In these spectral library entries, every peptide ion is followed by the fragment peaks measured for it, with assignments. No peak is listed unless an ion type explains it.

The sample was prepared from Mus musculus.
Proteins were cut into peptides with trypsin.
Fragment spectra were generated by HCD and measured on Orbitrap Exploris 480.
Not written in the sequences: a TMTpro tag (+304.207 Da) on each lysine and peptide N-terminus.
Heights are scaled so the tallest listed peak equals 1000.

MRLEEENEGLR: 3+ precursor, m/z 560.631
158.09 = 272 "y1-NH3", 175.12 = 1000 "y1", 305.22 = 121 "tag ion", 345.23 = 226 "y3", 575.33 = 98 "b2-NH3", 588.31 = 114 "y5",
696.84 = 92 "b9++", 717.36 = 111 "y6", 846.40 = 177 "y7", 957.44 = 78 "y8-H2O", 975.44 = 105 "y8", 1088.53 = 137 "y9"
Reliability: firm, 99%

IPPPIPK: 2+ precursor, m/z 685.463
167.12 = 37 "int PP-CO", 183.15 = 53 "int PI-CO", 195.11 = 77 "int PP", 211.15 = 36 "int PI", 292.17 = 11 "int PPP", 305.22 = 258 "tag ion",
308.20 = 60 "int PPI", 379.76 = 11 "y4++", 390.31 = 366 "a1", 405.25 = 147 "int PPPI", 418.30 = 596 "b1", 428.29 = 337 "y5++",
451.32 = 52 "y1", 476.82 = 87 "y6++", 515.36 = 29 "b2", 548.38 = 1000 "y2", 661.46 = 52 "y3", 758.52 = 213 "y4",
855.57 = 323 "y5", 952.62 = 389 "y6"
Reliability: firm, 98%